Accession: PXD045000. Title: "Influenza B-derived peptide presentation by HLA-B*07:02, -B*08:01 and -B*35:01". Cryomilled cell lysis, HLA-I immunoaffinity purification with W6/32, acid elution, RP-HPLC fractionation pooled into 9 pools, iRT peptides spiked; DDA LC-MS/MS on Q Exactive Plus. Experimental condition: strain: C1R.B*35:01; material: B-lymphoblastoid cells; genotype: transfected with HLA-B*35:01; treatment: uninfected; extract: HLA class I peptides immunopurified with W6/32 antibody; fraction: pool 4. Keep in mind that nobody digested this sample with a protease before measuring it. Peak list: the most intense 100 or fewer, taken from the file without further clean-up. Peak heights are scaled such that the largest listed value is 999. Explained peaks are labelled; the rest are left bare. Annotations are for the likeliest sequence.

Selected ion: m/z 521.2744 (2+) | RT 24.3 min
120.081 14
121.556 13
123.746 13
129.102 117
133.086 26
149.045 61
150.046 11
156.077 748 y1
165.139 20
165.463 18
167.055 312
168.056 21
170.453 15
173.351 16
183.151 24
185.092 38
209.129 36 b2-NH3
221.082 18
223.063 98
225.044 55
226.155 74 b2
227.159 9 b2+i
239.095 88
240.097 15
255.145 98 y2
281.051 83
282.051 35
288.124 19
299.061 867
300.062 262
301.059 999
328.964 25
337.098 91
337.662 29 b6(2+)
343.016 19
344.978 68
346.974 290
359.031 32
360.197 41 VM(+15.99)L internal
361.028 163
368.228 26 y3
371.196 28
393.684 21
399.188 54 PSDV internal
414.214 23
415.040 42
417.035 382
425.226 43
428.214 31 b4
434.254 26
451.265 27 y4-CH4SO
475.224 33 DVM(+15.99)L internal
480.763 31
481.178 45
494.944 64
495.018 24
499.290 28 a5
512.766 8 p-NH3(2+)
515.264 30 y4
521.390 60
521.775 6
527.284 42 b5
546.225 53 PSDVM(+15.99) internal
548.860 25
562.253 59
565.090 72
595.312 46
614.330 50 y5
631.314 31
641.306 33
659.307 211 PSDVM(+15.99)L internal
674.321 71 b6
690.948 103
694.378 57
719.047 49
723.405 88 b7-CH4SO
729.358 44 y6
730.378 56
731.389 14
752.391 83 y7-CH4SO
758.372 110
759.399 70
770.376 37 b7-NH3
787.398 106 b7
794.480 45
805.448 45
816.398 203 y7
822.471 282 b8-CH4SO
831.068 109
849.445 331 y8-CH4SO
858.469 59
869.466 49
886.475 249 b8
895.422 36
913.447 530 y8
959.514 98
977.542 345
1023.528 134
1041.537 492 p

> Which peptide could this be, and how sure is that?
* KPSDVM(+15.99)LVH, probability 0.99

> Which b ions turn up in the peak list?
b2, b4, b5, b6, b7 and b8.